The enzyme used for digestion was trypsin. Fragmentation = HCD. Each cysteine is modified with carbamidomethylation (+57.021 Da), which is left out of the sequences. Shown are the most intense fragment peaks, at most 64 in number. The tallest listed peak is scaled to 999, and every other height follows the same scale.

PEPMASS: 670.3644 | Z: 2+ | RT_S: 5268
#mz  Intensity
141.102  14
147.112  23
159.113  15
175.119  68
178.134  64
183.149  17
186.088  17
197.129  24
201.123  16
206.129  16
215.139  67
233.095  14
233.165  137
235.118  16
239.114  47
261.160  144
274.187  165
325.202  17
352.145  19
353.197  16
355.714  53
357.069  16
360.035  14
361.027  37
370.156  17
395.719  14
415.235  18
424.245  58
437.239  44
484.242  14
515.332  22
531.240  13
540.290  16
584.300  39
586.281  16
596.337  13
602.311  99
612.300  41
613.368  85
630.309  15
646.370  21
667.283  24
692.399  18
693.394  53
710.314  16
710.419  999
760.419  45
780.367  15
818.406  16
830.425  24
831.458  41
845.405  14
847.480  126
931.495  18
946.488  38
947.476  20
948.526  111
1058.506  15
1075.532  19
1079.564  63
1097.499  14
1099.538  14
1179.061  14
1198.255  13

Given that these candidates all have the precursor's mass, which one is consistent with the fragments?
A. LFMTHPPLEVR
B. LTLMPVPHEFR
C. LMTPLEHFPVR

It's A: LFMTHPPLEVR.

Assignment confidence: secure, 99%
Peak identities:
- 710.419: y6
- 274.187: y2
- 261.160: b2
- 233.165: a2
- 847.480: y7
- 948.526: y8
- 602.311: a5
- 613.368: y5
- 175.119: y1
- 1079.564: y9
- 424.245: y7(2+)
- 355.714: y6(2+)
- 693.394: y6-NH3
- 239.114: int TH
- 437.239: int PPLE
- 612.300: b5-H2O
- 352.145: int MTH-H2O
- 931.495: y8-NH3
- 415.235: y7-H2O(2+)
- 370.156: int MTH
- 540.290: y9(2+)
- 235.118: int HP
- 630.309: b5
- 233.095: int MT
- 596.337: y5-NH3